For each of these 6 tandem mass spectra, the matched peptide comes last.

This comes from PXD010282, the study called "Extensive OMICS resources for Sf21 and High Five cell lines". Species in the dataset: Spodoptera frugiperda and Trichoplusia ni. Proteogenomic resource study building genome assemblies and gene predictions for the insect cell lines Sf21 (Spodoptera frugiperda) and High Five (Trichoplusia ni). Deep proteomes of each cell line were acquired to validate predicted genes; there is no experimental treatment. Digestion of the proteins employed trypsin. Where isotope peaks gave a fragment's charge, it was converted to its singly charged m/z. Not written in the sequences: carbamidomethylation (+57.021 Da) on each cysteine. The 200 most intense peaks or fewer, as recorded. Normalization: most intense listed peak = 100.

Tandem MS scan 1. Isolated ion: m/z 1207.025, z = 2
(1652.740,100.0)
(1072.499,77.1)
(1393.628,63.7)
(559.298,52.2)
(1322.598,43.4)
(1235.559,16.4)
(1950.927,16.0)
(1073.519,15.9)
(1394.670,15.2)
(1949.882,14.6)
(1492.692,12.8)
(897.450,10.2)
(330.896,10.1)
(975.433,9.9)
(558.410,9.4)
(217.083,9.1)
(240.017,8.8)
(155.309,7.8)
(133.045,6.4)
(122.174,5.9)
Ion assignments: 559.298 y4, 975.433 y8, 1072.499 y9, 1235.559 y10, 1322.598 y11, 1393.628 y12, 1492.692 y13, 1652.740 y14, 1949.882 y17, 217.083 b2
Assignment: DTSCPSICVASYPTEADTPWR
Certainty: 0.90
Next best: none in contention
Monoisotopic mass: 2412.0362 Da
Share of listed intensity explained: 79%
Backbone bonds with an ion: 10 of 20
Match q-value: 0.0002
Order taken from the database: D1-T2, S3-C4, P5-I7, T14-D17, T18-R21

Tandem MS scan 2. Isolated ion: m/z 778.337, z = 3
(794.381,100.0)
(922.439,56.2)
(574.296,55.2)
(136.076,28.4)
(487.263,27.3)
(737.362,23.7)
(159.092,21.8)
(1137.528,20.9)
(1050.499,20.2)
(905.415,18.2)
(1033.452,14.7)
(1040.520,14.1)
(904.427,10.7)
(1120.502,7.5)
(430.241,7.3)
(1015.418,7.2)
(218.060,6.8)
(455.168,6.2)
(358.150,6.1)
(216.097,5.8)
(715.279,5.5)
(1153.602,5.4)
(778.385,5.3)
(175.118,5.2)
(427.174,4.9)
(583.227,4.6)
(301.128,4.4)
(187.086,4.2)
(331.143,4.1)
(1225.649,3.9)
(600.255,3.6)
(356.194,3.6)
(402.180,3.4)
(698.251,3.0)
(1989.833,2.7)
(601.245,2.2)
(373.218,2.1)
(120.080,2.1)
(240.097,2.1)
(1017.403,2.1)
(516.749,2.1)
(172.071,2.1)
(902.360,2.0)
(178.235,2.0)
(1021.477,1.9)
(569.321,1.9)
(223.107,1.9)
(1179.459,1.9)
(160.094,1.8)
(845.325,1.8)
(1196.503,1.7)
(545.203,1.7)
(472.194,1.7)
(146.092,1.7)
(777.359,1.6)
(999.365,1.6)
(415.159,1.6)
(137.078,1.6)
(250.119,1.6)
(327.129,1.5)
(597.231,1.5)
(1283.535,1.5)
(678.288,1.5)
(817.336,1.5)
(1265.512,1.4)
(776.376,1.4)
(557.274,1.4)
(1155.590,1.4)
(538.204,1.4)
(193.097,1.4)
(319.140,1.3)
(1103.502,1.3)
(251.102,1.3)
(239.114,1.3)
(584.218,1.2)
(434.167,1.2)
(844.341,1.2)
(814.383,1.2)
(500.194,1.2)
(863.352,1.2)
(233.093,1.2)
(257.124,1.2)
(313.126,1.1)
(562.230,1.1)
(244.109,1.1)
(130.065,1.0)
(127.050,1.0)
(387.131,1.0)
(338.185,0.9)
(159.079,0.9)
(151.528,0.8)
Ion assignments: 175.118 y1, 373.218 y3, 430.241 y4, 487.263 y5, 574.296 y6, 737.362 y7, 794.381 y8, 922.439 y9, 1050.499 y10, 1137.528 y11, 301.128 b3, 358.150 b4, 472.194 b5, 600.255 b6, 715.279 b7, 356.194 y3-NH3, 557.274 y6-NH3, 776.376 y8-H2O, 904.427 y9-H2O, 905.415 y9-NH3, 516.749 y10-H2O 2+, 1120.502 y11-NH3, 455.168 b5-NH3, 583.227 b6-NH3, 698.251 b7-NH3, 844.341 b8-H2O, 845.325 b8-NH3, 1179.459 b11-NH3, 1265.512 b12-H2O, 172.071 internal GN, 216.097 internal SQ, 223.107 internal YS-CO, 233.093 internal YS-H2O, 244.109 internal GW, 251.102 internal YS, 257.124 internal QQ, 319.140 internal FGN, 415.159 internal GNQD, 434.167 internal DFGN, 120.080 Imm-F, 136.076 Imm-Y, 159.092 Imm-W, 137.078 Imm-Y 13C, 160.094 Imm-W 13C
Assignment: GGWGNQDFGNYSQQGYSGGPTR
Certainty: 0.99
Next best: none in contention
Monoisotopic mass: 2331.9893 Da
Share of listed intensity explained: 79%
Backbone bonds with an ion: 15 of 21
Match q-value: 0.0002
Order taken from the database: G1-W3, F8-Y11, P20-T21

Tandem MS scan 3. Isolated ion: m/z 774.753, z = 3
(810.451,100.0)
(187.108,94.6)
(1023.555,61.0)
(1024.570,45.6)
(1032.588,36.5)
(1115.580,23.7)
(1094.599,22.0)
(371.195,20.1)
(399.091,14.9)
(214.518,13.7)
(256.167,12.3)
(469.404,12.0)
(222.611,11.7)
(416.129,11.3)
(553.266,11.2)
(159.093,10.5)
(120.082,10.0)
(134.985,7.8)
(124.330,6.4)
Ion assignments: 187.108 y2, 810.451 y8, 1023.555 y11, 1094.599 y12, 256.167 b3, 1115.580 b11, 371.195 internal AAEV, 120.082 Imm-F
Assignment: LAAEVAQAVFDLAGGVGARPELPA
Certainty: 0.90
Next best: none in contention
Monoisotopic mass: 2321.2379 Da
Share of listed intensity explained: 65%
Backbone bonds with an ion: 6 of 23
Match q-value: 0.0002
Order taken from the database: L1-A3, E4-D11, G14-V16, G17-L22, P23-A24

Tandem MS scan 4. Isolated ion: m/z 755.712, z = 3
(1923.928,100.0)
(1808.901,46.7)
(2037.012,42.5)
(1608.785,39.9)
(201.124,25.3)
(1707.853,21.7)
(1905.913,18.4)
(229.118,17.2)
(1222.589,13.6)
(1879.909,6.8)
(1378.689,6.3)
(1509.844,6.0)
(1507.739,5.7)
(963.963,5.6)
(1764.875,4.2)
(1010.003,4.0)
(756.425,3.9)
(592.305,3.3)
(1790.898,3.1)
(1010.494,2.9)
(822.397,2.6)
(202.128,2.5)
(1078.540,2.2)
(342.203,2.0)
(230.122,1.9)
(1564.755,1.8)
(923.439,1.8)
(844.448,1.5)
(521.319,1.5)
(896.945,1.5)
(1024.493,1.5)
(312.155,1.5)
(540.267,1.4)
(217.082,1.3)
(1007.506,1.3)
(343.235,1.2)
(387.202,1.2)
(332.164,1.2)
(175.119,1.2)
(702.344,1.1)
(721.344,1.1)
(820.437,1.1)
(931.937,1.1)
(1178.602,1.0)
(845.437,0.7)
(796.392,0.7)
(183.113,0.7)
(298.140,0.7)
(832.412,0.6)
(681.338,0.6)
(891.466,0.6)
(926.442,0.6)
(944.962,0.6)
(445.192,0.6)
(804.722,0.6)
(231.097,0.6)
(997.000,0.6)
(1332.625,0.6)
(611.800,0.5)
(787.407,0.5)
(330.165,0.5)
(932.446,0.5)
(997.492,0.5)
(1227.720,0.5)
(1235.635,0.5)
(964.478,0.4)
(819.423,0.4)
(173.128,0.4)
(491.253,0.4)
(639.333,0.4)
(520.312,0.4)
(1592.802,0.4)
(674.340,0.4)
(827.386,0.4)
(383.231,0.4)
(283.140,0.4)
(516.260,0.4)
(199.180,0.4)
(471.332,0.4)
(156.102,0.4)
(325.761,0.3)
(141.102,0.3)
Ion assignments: 175.119 y1, 491.253 y4, 592.305 y5, 721.344 y6, 822.397 y7, 923.439 y8, 1024.493 y9, 1222.589 y11, 611.800 y11 2+, 1378.689 y12, 1507.739 y13, 1608.785 y14, 1707.853 y15, 1808.901 y16, 1923.928 y17, 2037.012 y18, 229.118 b2, 342.203 b3, 681.338 y12-NH3 2+, 1790.898 y16-H2O, 1905.913 y17-H2O, 1010.003 y18-H2O 2+, 540.267 b5-H2O, 639.333 b6-H2O, 201.124 a2, 217.082 internal DT, 231.097 internal TE, 312.155 internal IDT-H2O, 330.165 internal IDT, 387.202 internal TER, 202.128 a2 13C, 230.122 b2 13C
Assignment: DLIDTVTERPTTTTETQTSR
Certainty: 0.99
Next best: none in contention
Monoisotopic mass: 2264.1132 Da
Share of listed intensity explained: 86%
Backbone bonds with an ion: 15 of 19
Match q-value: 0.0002
Order taken from the database: D1-L2, P10-T11, Q17-S19

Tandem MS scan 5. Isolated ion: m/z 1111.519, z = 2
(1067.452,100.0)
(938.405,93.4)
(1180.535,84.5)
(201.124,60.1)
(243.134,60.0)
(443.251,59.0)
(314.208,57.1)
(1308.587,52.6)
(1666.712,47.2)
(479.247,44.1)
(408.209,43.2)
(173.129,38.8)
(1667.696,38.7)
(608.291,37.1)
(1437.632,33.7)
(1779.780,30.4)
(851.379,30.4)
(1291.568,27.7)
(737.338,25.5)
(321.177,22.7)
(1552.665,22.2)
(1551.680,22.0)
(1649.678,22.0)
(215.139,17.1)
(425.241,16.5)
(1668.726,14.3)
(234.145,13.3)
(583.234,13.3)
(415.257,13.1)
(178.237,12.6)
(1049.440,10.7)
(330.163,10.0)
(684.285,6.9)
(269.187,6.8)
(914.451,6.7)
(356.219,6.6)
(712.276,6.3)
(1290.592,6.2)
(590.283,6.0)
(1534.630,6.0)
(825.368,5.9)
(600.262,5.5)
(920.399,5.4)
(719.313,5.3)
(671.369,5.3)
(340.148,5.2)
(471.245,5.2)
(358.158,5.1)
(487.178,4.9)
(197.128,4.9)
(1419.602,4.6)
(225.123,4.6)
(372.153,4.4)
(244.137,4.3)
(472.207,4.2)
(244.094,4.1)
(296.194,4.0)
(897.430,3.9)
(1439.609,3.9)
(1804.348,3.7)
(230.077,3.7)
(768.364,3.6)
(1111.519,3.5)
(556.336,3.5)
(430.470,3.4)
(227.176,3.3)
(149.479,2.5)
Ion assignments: 234.145 y2, 321.177 y3, 408.209 y4, 479.247 y5, 608.291 y6, 737.338 y7, 851.379 y8, 938.405 y9, 1067.452 y10, 1180.535 y11, 1308.587 y12, 1437.632 y13, 719.313 y13 2+, 1551.680 y14, 1666.712 y15, 1779.780 y16, 201.124 b2, 314.208 b3, 443.251 b4, 556.336 b5, 671.369 b6, 914.451 b8, 590.283 y6-H2O, 920.399 y9-H2O, 1049.440 y10-H2O, 1290.592 y12-H2O, 1291.568 y12-NH3, 1534.630 y14-NH3, 1649.678 y15-NH3, 296.194 b3-H2O, 425.241 b4-H2O, 897.430 b8-NH3, 173.129 a2, 415.257 a4, 1111.519 precursor 2+, 215.139 internal LE-CO, 225.123 internal LE-H2O, 227.176 internal LL, 230.077 internal DN, 243.134 internal LE, 244.094 internal NE, 356.219 internal LLE, 372.153 internal NEQ, 471.245 internal LEID, 472.207 internal EIDN, 487.178 internal DNEQ, 244.137 internal LE 13C
Assignment: SLLEIDNEQLESNEEASSSK
Certainty: 0.99
Next best: none in contention
Monoisotopic mass: 2221.0234 Da
Share of listed intensity explained: 87%
Backbone bonds with an ion: 17 of 19
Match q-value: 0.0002
Order taken from the database: S1-L2, S19-K20

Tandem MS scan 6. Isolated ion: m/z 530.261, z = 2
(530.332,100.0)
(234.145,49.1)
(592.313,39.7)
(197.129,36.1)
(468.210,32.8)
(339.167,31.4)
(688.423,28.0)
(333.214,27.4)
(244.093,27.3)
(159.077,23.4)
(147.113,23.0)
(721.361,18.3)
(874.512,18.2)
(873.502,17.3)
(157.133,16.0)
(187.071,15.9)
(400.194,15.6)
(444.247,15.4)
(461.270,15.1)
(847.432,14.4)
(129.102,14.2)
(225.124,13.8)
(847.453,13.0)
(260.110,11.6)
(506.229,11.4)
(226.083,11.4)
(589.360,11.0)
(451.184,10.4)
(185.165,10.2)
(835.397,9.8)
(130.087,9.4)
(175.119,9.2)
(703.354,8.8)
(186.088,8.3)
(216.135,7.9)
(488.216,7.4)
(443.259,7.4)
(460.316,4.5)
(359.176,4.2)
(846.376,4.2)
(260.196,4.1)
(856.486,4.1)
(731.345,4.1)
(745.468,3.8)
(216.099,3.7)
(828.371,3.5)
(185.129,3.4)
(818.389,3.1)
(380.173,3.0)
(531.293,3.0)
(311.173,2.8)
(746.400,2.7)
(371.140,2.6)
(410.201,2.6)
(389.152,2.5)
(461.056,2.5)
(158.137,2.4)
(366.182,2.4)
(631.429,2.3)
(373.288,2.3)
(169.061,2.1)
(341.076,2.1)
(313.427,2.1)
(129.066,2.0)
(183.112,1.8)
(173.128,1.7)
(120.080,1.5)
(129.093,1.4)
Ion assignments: 147.113 y1, 234.145 y2, 333.214 y3, 461.270 y4, 592.313 y5, 721.361 y6, 835.397 y7, 225.124 b2, 339.167 b3, 468.210 b4, 129.102 y1-H2O, 130.087 y1-NH3, 216.135 y2-H2O, 443.259 y4-H2O, 444.247 y4-NH3, 451.184 b4-NH3, 197.129 a2, 311.173 a3, 216.099 internal NE-CO, 226.083 internal NE-H2O, 244.093 internal NE, 359.176 internal MQV, 371.140 internal EMQ-H2O, 389.152 internal EMQ, 488.216 internal LNEM
Assignment: (-17.03)-QLNEMQVSK
Certainty: 0.99
Next best: none in contention
Monoisotopic mass: 1058.5066 Da
Share of listed intensity explained: 51%
Backbone bonds with an ion: 7 of 8
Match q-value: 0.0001
Order taken from the database: Q1-L2